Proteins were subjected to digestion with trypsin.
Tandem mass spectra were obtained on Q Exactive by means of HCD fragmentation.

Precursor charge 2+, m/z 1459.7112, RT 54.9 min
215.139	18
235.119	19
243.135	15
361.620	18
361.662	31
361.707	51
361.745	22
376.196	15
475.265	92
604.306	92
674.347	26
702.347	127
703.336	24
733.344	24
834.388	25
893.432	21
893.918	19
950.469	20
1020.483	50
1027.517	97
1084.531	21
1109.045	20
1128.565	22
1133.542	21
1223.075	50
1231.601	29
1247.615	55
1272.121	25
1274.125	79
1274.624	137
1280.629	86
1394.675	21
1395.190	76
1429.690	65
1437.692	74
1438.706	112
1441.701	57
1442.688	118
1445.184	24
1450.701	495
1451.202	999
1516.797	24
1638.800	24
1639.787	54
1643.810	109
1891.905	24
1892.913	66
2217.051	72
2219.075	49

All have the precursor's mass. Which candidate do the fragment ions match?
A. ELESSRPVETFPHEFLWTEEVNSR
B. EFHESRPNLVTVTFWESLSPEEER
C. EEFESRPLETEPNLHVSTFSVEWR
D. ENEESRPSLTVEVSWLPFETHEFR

Candidate A.

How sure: secure, 99%
Assigned peaks:
y3: 376.196
y4: 475.265
y5: 604.306
y6: 733.344
y7: 834.388
y8: 1020.483
y9: 1133.542
y10: 1280.629
y13: 1643.810
y15: 1891.905
y18: 2217.051
y18++: 1109.045
y21++: 1274.125
y23++: 1395.190
b2: 243.135
b6: 702.347
b9: 1027.517
b10: 1128.565
b14: 1638.800
b15++: 893.432
b21++: 1272.121
b18-H2O++: 1084.531
a2: 215.139
a6: 674.347
precursor-H2O++: 1450.701
precursor-NH3++: 1451.202
int(PH): 235.119
y21++ isotope: 1274.624